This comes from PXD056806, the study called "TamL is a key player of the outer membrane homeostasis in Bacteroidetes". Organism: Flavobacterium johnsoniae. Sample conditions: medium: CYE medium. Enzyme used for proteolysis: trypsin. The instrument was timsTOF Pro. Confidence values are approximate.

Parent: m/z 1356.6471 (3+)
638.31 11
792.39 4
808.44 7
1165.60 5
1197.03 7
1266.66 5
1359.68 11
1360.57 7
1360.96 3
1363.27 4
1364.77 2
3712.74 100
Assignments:
792.39: y7
3712.74: y36
638.31: b8
808.44: b10 +GI
1165.60: b14
1266.66: b15 +T
Best match: GNALPAGGGIAANTTYTEFTGLNEVHSGIEFEGSSNITDR
Estimated confidence: 60%
Alternatives: something else (prob. 40%)
Measured neutral mass: 4066.919 Da